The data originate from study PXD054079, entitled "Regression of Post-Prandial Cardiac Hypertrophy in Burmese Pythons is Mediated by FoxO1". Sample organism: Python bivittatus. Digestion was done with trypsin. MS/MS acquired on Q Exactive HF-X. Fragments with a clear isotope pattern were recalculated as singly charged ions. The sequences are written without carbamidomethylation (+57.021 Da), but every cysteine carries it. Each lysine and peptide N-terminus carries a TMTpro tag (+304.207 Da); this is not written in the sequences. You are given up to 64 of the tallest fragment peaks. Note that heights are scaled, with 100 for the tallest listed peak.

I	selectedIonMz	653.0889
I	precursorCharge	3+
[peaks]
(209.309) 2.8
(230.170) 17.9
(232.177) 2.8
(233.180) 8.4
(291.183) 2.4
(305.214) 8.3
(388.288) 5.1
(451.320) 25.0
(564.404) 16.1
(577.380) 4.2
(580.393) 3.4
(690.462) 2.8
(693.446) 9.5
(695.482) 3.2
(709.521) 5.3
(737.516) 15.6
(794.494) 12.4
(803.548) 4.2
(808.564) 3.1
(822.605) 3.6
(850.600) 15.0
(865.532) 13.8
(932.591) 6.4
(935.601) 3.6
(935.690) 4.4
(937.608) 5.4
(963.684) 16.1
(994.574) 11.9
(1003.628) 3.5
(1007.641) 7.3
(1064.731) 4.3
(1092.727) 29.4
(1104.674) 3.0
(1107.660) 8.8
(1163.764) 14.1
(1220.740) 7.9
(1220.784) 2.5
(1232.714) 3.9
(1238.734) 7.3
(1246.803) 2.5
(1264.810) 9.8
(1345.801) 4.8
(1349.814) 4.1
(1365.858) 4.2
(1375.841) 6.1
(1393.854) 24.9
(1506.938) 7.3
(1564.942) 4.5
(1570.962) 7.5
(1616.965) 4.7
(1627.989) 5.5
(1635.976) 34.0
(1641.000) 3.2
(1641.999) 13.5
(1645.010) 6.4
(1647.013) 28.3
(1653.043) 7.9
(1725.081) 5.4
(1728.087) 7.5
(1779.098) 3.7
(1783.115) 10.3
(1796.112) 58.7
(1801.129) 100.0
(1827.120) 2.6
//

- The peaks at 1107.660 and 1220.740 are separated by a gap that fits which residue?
  The gap amounts to 113.080; the matching residue is leucine or isoleucine (L/I) at residue mass 113.084.

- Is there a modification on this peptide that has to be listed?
  No reportable modification.

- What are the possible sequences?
  KLLEATELK [99%]

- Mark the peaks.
  451.320,y1
564.404,y2
693.446,y3
794.494,y4
865.532,y5
994.574,y6
1107.660,y7
1220.740,y8
737.516,b1
850.600,b2
963.684,b3
1092.727,b4
1163.764,b5
1264.810,b6
1393.854,b7
1506.938,b8
1246.803,b6-18
1375.841,b7-18
709.521,a1
822.605,a2
935.690,a3
1064.731,a4
1365.858,a7
305.214,whole tag

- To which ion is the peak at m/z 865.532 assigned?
  m/z: 865.532 | Ion: y5 | Description: the last 5 residues (ATELK), charge 1+

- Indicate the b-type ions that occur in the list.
  b1, b2, b3, b4, b5, b6, b7 and b8.

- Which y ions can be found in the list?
  y1, y2, y3, y4, y5, y6, y7 and y8.